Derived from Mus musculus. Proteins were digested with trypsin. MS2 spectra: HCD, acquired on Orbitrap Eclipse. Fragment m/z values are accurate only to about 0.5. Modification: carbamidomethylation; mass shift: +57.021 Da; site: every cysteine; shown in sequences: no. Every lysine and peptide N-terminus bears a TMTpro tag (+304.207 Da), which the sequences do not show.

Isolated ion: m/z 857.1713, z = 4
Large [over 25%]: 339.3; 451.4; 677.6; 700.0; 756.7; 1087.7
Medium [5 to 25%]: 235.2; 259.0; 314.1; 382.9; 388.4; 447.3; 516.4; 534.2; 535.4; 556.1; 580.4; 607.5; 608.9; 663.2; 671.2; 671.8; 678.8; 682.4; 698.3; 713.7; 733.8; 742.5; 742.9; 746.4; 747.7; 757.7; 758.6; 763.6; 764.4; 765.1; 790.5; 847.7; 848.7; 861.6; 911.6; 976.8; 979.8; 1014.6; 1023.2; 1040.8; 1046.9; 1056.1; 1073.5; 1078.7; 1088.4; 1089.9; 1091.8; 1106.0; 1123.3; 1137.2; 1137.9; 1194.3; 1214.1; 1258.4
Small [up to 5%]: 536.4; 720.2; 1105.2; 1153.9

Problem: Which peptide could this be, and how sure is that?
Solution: TEPGTATNHQGLPSM[+15.9949]DSEVLEM[+15.9949]SPEK
Certainty: very strong, 99%
Close rivals: nothing close

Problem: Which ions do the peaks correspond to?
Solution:
339.3: y3^2
382.9: y4^2
451.4: y1
535.4: b2
536.4: b2+i
580.4: y2
607.5: b9^2
677.6: y3
678.8: y3+i
700.0: b11^2
746.4: y4-18
756.7: b12^2
764.4: y4
790.5: b5
848.7: b14^2
861.6: b6
911.6: y5
979.8: b16^2
1023.2: b17^2
1078.7: b18-18^2
1087.7: b18^2
1137.2: b19^2
1258.4: b21^2

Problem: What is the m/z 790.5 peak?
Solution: At m/z 790.5 the ion is b5, which denotes the first 5 residues (TEPGT), charge 1+.